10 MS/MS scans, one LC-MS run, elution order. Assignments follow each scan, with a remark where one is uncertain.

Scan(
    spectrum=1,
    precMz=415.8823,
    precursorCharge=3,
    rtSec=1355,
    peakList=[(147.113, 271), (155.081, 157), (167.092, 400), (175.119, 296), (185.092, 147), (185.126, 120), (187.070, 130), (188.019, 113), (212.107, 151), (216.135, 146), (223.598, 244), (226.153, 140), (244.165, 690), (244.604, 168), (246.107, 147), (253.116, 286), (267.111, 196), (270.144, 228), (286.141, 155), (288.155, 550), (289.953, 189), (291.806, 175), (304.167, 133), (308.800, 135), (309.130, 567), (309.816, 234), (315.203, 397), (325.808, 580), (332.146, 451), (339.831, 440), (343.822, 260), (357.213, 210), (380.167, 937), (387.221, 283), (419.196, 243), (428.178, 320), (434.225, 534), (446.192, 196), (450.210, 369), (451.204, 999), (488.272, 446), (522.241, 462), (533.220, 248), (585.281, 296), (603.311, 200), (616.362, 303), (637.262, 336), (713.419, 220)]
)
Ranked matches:
1) HH(cam)NSPSTIAPK | 0.30
2) H(cam)HNSPSTIAPK | 0.25
3) (cam)-HHNSPSTIAPK | 0.15
Positional isomers that this scan does not fully resolve.
Neutral mass: 1244.625 Da
Assigned peaks for the leading candidate:
244.165  y2
332.146  b2
315.203  y3
428.178  b3-H2O
616.362  y6
147.113  y1
533.220  b4
223.598  b3 2+
713.419  y7
357.213  y7 2+
267.111  b4 2+
446.192  b3
286.141  internal-PST
226.153  y2-H2O

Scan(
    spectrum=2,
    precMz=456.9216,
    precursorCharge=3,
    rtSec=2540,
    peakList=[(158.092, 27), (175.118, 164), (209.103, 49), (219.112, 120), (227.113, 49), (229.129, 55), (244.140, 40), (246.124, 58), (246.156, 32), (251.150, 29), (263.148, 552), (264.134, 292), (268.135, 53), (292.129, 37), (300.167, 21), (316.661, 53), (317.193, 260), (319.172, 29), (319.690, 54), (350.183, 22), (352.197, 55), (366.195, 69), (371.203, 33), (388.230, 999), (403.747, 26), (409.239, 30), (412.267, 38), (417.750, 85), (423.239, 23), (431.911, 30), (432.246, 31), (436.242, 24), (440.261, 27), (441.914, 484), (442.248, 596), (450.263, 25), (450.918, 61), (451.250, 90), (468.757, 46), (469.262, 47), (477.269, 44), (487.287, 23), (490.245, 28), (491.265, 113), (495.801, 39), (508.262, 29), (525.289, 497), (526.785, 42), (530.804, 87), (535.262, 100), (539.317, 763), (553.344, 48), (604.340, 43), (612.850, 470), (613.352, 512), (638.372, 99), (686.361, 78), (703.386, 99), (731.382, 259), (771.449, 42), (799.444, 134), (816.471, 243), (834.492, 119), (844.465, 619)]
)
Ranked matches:
1) (cam)-SFSRPVLHAAAR | 0.80
Neutral mass: 1367.743 Da
Assigned peaks:
388.230  y4
539.317  y10 2+
844.465  b7
263.148  y5 2+
613.352  y11 2+ 13C
525.289  y5
612.850  y11 2+
264.134  a2
317.193  y3
731.382  b6
816.471  a7
175.118  y1
834.492  y8
491.265  b8 2+
535.262  b4
638.372  y6
703.386  a6
451.250  precursor-NH3 3+
530.804  y10-NH3 2+
417.750  y8 2+
366.195  b6 2+
450.918  precursor-H2O 3+
229.129  y2-NH3
319.690  y6 2+
316.661  b5 2+
268.135  b4 2+
209.103  internal-HA
604.340  y11-NH3 2+
526.785  b9 2+
244.140  internal-SR
495.801  y9 2+
292.129  b2
371.203  y4-NH3
246.156  y2
409.239  y8-NH3 2+
508.262  y5-NH3
251.150  internal-LH
440.261  internal-SRPV
158.092  y1-NH3
487.287  y9-NH3 2+
300.167  y3-NH3

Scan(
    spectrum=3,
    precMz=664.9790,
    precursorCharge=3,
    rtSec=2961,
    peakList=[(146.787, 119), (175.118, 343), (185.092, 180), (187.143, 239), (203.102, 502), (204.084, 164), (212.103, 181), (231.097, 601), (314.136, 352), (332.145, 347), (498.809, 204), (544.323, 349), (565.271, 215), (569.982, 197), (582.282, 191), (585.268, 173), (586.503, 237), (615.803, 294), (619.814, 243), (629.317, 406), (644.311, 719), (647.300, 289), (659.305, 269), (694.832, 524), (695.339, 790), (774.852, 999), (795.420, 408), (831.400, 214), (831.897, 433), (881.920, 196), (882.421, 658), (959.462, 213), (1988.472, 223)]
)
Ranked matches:
1) TETLC(cam)TGTGNYGH(cam)GNVVR | 0.70
Neutral mass: 1991.915 Da
Assigned peaks:
774.852  y14 2+
695.339  y13 2+ 13C
644.311  y12 2+
231.097  b2
694.832  y13 2+
203.102  a2
795.420  y7
314.136  b3-H2O
544.323  y5
332.145  b3
175.118  y1
615.803  y11 2+
659.305  precursor-NH3 3+
565.271  y10 2+
831.400  y15 2+
881.920  y16 2+

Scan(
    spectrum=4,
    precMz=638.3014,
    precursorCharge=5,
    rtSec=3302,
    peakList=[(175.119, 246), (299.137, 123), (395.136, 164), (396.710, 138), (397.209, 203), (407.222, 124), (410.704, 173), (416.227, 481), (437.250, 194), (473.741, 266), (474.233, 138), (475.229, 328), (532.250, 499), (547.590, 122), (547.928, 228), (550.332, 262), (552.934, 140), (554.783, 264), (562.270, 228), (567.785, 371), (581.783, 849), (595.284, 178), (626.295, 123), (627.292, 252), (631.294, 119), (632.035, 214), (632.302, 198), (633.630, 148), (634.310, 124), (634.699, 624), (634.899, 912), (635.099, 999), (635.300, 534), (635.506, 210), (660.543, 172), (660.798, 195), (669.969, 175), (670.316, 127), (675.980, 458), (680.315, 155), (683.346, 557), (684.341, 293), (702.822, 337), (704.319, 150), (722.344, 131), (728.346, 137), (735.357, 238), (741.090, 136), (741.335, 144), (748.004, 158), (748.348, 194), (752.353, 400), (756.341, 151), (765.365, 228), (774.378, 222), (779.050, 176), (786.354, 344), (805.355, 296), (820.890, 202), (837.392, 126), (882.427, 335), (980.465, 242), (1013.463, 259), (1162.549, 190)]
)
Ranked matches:
1) ARPEASAHENVPNSSHVDVEDDGHSIYVR | 0.99
Elemental formula: C133H203N43O49
Calculated monoisotopic mass: 3186.4715 Da
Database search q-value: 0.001
Neutral mass: 3186.471 Da
Assigned peaks:
635.099  precursor-NH3 5+ 13C
634.899  precursor-NH3 5+
581.783  b11 2+
634.699  precursor-H2O 5+
683.346  b7
635.300  precursor-NH3 5+ 13C2
532.250  b10 2+
416.227  y7 2+
675.980  y18 3+
752.353  y13 2+
786.354  b22 3+
702.822  y12 2+
475.229  b9 2+
805.355  b23 3+
473.741  y8 2+
550.332  y4
1013.463  y18 2+
175.119  y1
547.928  y14 3+ 13C
562.270  b16 3+
765.365  b15-H2O 2+
774.378  b15 2+
635.506  precursor-NH3 5+ 13C3
820.890  y14 2+
437.250  y3
1162.549  b11
595.284  b17 3+
410.704  b8 2+
748.004  b21 3+
633.630  b18 3+
722.344  b14-NH3 2+
407.222  y7-H2O 2+
547.590  y14 3+

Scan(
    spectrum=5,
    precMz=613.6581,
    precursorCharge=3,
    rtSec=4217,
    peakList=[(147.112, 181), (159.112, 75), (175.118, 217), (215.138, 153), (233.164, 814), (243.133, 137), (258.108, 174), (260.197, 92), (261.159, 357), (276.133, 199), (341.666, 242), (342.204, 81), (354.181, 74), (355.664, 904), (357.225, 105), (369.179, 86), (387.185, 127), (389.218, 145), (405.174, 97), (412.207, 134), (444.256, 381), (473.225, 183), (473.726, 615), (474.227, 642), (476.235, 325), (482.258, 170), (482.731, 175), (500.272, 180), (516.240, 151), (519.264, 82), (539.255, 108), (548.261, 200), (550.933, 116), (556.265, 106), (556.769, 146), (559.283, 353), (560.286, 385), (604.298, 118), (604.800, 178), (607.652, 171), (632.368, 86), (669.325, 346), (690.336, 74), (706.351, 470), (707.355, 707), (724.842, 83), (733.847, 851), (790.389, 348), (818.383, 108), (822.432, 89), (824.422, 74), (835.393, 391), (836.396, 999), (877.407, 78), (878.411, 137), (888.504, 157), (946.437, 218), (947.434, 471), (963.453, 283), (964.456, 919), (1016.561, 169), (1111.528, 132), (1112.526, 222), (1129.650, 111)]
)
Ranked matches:
1) ERTEH(cam)IQSGLEELIK | 0.70
Neutral mass: 1837.952 Da
Assigned peaks:
355.664  b5 2+
733.847  b12 2+
790.389  b13 2+
669.325  b11 2+
476.235  b7 2+
548.261  b9 2+
147.112  y1
500.272  y9-NH3 2+
604.800  b10 2+
607.652  precursor-H2O 3+
1016.561  y9
888.504  y8
516.240  b4
412.207  b6 2+
387.185  internal-SGLE
1129.650  y10
539.255  b9-H2O 2+
260.197  y2
724.842  b12-H2O 2+

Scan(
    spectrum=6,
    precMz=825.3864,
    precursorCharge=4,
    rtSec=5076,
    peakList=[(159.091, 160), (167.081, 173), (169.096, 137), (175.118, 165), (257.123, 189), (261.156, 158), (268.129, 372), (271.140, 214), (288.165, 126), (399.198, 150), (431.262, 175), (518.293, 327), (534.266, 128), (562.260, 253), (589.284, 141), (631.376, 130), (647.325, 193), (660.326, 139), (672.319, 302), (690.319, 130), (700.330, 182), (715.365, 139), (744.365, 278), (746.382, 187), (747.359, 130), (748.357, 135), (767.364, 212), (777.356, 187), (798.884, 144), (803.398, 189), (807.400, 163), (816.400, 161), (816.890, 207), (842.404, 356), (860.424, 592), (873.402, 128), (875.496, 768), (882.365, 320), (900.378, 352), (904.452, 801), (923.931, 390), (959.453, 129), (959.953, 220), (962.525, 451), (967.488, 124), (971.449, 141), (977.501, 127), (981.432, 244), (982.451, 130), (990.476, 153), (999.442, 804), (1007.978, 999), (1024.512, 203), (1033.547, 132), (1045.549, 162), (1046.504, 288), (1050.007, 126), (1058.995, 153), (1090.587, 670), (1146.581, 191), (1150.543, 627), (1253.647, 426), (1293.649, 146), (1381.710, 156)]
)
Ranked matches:
1) (cam)-KSYFDDSVPSTPAYSTSDFGGKPFASETPR | 0.30
2) K(cam)SYFDDSVPSTPAYSTSDFGGKPFASETPR | 0.15
3) KSYFD(cam)DSVPSTPAYSTSDFGGKPFASETPR | 0.10
4) KSYFDD(cam)SVPSTPAYSTSDFGGKPFASETPR | 0.10
Positional isomers that this scan does not fully resolve.
Neutral mass: 3297.516 Da
Assigned peaks for the leading candidate:
1007.978  y19 2+
999.442  b8
904.452  y8
1150.543  y22 2+
923.931  y17 2+
842.404  y16 2+
900.378  b7
882.365  b7-H2O
672.319  y19 3+
981.432  b8-H2O
959.953  y18 2+ 13C
767.364  y22 3+
647.325  y12 2+
1146.581  y11
175.118  y1
807.400  y7
1293.649  y12
798.884  y15 2+
971.449  a8
589.284  y5
660.326  y6
169.096  internal-PA
748.357  y14 2+
959.453  y18 2+
1050.007  y20-NH3 2+

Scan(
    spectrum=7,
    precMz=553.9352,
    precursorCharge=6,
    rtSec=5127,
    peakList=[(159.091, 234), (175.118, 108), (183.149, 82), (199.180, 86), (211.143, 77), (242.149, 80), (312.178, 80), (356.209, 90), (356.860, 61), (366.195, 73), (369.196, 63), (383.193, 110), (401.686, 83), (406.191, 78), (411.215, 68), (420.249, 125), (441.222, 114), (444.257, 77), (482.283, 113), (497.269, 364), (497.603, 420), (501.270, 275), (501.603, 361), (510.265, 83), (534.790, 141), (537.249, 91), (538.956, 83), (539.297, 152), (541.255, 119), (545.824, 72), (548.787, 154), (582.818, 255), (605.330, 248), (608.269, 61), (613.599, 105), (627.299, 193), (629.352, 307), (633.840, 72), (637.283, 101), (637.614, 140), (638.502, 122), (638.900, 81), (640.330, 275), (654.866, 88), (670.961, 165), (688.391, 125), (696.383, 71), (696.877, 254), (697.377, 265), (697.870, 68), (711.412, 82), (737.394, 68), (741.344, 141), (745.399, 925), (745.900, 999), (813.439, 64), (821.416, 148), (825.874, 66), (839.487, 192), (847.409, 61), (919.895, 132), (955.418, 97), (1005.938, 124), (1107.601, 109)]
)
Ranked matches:
1) IQVHPTHPWLVTADDSDH(cam)VSVWNWEHR | 0.30
Neutral mass: 3317.568 Da
Assigned peaks:
697.377  b12-NH3 2+ 13C
696.877  b12-NH3 2+
605.330  b10 2+
159.091  imm W
627.299  y4
670.961  y16 3+
548.787  b9 2+
741.344  y5
637.614  y15 3+ 13C
919.895  y14 2+
1005.938  y16 2+
441.222  y3
175.118  y1
613.599  y14 3+
637.283  y15 3+
955.418  y15 2+
654.866  b11 2+
242.149  b2
312.178  y2
366.195  b9 3+
696.383  b12-H2O 2+
813.439  b7

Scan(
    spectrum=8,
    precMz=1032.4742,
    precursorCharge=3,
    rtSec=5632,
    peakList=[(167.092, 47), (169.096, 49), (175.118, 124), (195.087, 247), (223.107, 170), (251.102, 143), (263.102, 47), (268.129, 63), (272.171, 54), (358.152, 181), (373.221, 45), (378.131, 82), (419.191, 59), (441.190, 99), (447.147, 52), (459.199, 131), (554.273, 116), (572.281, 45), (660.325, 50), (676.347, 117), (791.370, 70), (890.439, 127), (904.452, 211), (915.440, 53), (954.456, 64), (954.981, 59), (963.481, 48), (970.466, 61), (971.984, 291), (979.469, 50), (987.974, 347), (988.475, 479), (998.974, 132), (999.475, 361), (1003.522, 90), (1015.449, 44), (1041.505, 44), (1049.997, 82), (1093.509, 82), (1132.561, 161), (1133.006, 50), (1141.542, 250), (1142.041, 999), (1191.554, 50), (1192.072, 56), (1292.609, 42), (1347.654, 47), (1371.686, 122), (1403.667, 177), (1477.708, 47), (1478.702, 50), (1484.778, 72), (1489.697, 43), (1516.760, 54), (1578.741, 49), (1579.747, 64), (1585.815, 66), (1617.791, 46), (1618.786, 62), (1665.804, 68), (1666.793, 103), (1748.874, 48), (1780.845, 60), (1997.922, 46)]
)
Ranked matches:
1) SYFDDSVPSTPAYSTSD(-h2o)FGGKPFASETPR | 0.25
2) SYFDDSVPSTPAYSTS(-h2o)DFGGKPFASETPR | 0.10
Positional isomers that this scan does not fully resolve.
Neutral mass: 3094.401 Da
Assigned peaks for the leading candidate:
1141.542  y22 2+
904.452  y8
223.107  a2
251.102  b2
998.974  y19 2+
175.118  y1
1665.804  y16
1579.747  y15 13C
272.171  y2
660.325  y6
1478.702  y14 13C
1578.741  y15
1477.708  y14
373.221  y3

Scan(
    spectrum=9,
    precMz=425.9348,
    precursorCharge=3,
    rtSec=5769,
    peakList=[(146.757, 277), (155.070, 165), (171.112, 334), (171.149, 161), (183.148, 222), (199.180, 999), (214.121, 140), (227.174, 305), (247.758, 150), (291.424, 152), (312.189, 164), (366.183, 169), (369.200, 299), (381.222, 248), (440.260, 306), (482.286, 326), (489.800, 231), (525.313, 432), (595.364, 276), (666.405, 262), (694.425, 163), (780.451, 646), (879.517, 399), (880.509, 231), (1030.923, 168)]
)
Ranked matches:
1) LLAVVNALLH(cam)R | 0.75
Neutral mass: 1274.783 Da
Assigned peaks:
199.180  a2
780.451  y6
525.313  y9 2+
879.517  y7
171.112  internal-AV
482.286  y3
440.260  y7 2+
227.174  b2
369.200  y2
595.364  y4
666.405  y5
489.800  y8 2+
214.121  internal-VN

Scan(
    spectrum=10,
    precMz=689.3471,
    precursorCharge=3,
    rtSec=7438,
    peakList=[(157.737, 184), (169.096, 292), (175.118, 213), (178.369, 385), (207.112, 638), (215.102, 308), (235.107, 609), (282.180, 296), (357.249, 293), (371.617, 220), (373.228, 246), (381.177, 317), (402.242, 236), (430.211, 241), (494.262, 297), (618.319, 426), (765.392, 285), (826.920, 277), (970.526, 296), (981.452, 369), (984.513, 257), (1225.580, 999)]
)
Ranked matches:
1) SFLPDPALPFSEFTDQVR | 0.90
Elemental formula: C96H140N22O29
Calculated monoisotopic mass: 2065.0157 Da
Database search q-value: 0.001
Neutral mass: 2065.019 Da
Assigned peaks:
1225.580  y10
207.112  a2
235.107  b2
618.319  y5
981.452  y8
381.177  internal-PDPA
494.262  internal-PDPAL
282.180  internal-PAL
169.096  internal-PA
765.392  y6
402.242  y3
175.118  y1

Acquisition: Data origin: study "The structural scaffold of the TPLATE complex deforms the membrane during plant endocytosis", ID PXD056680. Sample species: Arabidopsis thaliana. Purified TPLATE complex crosslinked with DSSO in solution, reduced, alkylated, Trypsin/LysC digested; nanoLC on 50 cm μPAC C18 column, Orbitrap Fusion Lumos data-dependent acquisition with stepped HCD. Proteins were subjected to digestion with trypsin.